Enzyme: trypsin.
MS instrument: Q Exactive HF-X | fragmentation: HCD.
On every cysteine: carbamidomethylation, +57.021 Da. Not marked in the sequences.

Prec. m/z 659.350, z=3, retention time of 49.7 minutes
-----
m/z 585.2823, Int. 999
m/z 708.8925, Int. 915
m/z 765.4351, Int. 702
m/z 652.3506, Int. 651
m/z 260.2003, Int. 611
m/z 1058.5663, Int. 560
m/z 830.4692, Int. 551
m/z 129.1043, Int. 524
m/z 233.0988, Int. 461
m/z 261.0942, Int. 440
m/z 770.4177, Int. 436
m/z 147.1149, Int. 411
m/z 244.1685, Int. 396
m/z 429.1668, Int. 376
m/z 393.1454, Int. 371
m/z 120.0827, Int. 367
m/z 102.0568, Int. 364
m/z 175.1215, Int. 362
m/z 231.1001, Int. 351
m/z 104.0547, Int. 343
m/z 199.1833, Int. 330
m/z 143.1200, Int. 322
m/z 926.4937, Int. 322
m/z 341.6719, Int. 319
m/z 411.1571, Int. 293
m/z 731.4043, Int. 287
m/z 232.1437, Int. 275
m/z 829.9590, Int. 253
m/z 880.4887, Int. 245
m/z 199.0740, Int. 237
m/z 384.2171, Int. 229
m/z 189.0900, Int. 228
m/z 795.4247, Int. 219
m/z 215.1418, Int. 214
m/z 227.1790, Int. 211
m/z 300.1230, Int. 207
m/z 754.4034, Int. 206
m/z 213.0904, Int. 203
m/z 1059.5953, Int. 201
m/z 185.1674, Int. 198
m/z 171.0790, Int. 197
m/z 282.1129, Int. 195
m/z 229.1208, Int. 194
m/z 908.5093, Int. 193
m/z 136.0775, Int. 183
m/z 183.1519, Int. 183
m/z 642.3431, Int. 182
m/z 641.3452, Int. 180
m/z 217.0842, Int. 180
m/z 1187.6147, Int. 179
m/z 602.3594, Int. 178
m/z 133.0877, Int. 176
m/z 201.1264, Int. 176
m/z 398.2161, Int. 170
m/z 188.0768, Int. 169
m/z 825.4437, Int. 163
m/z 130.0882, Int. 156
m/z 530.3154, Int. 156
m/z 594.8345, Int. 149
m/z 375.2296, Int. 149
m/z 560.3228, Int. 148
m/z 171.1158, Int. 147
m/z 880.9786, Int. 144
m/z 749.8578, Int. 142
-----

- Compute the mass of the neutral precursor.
  The m/z less the proton mass (1.00728), all multiplied by 3, is 1975.028 Da.

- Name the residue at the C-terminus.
  Residue: lysine (K).

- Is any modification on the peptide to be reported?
  None.

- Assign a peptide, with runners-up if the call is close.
    ESTELLDETKVEVQDLK | 99%

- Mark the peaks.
  * 102.0568 = a_1
* 129.1043 = y_1-H2O
* 130.0882 = y_1-NH3
* 147.1149 = y_1
* 189.0900 = a_2
* 199.0740 = b_2-H2O
* 217.0842 = b_2
* 260.2003 = y_2
* 300.1230 = b_3-H2O
* 375.2296 = y_3
* 429.1668 = b_4-H2O
* 530.3154 = y_9 2+
* 594.8345 = y_10 2+
* 602.3594 = y_5
* 652.3506 = y_11 2+
* 708.8925 = y_12 2+
* 731.4043 = y_6
* 765.4351 = y_13 2+
* 829.9590 = y_14 2+
* 830.4692 = y_7
* 880.4887 = y_15 2+

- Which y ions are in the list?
  y1, y2, y3, y5, y6, y7, y9, y10, y11, y12, y13, y14 and y15.

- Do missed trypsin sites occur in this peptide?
  1, after K10.